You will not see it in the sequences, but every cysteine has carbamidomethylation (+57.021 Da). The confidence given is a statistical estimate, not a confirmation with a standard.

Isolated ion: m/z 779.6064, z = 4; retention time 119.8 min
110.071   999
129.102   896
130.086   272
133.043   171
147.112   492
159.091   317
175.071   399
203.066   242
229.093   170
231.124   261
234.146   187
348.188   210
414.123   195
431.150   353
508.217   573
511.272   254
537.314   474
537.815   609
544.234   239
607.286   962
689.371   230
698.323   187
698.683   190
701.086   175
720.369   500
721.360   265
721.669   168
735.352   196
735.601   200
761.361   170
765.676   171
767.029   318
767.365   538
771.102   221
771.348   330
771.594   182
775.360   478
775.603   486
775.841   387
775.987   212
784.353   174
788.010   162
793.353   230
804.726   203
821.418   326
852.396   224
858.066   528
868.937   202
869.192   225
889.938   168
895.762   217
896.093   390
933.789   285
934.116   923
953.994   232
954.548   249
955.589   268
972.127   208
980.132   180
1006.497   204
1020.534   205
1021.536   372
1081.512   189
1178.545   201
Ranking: {"DSNNLCLHFNPRFNAHGDANTIVCNSK": "confident"}
Formula: C130H199N43O43S2; Theoretical neutral mass: 3114.4148 Da; Precursor mass error: -5.9 ppm; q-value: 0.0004; From protein: Galectin-1 (LGALS1, P09382); Location: 38-64; Precursor neutral mass: 3114.396 Da; Order not fixed by the main ion series: D1-S2, F9-H16, G17-D18, A19-N20
Annotation:
110.071   999 [imm. H]
129.102   896 [y1-H2O]
130.086   272 [y1-NH3]
133.043   171 [imm. C(cam)]
147.112   492 [y1]
159.091   317 [?]
175.071   399 [a2]
203.066   242 [b2]
229.093   170 [internal NN]
231.124   261 [?]
234.146   187 [y2]
348.188   210 [y3]
414.123   195 [b4-NH3]
431.150   353 [b4]
508.217   573 [y4]
511.272   254 [?]
537.314   474 [?]
537.815   609 [?]
544.234   239 [b5]
607.286   962 [y5]
689.371   230 [?]
698.323   187 [?]
698.683   190 [?]
701.086   175 [?]
720.369   500 [y6]
721.360   265 [?]
721.669   168 [?]
735.352   196 [?]
735.601   200 [?]
761.361   170 [?]
765.676   171 [b20 3+]
767.029   318 [y20 3+]
767.365   538 [y20 3+ isotope]
771.102   221 [?]
771.348   330 [?]
771.594   182 [?]
775.360   478 [precursor-NH3 4+]
775.603   486 [?]
775.841   387 [?]
775.987   212 [?]
784.353   174 [?]
788.010   162 [?]
793.353   230 [?]
804.726   203 [y21 3+]
821.418   326 [y7]
852.396   224 [?]
858.066   528 [y22 3+]
868.937   202 [?]
869.192   225 [?]
889.938   168 [?]
895.762   217 [y23 3+]
896.093   390 [y23 3+ isotope]
933.789   285 [?]
934.116   923 [?]
953.994   232 [?]
954.548   249 [?]
955.589   268 [?]
972.127   208 [?]
980.132   180 [?]
1006.497   204 [y9]
1020.534   205 [?]
1021.536   372 [?]
1081.512   189 [y19 2+]
1178.545   201 [y11]

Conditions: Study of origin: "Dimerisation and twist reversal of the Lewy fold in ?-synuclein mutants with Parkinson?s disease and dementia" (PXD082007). Source species: Homo sapiens. Experimental condition: material: brain; extract: sarkosyl-insoluble fraction; method: label-free LC-MS/MS, Q Exactive Plus. enzyme=trypsin. Peptides were fragmented with HCD.